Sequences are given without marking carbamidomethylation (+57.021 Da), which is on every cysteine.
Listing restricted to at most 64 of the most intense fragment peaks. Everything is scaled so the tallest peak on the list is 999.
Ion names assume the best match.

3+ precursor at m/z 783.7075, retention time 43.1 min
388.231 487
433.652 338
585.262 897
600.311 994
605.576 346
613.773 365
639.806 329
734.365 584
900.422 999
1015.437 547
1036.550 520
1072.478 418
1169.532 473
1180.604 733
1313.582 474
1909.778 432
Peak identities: 388.231 [y4], 585.262 [y13^2], 600.311 [y6], 613.773 [y14^2], 900.422 [y10], 1015.437 [y11], 1036.550 [b10], 1072.478 [y12], 1169.532 [y13], 1180.604 [b12], 1313.582 [y15]
Proposed sequence: KKPAPDAQAESGPGDGGGEPDGGVR 0.90
Calculated mass: 2348.0993 Da
Cleavages seen: 8 of 24
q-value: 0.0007
Protein: La-related protein 1 (Larp1, Q6ZQ58)
Location: 26-50
Organism: Mus musculus
Measured neutral mass: 2348.101 Da
Residues whose order the peaks leave open: K1-E10, G16-E19, P20-D21, G22-R25

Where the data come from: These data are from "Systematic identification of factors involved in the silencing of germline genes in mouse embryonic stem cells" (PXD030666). Organism of origin: Mus musculus. Recorded for this sample: material: embryonic stem cells; genotype: Usp7 knockout; treatment: anti-USP7 immunoprecipitation; extract: USP7 immunoprecipitate. Protease: trypsin. MS/MS acquired on Q Exactive Plus.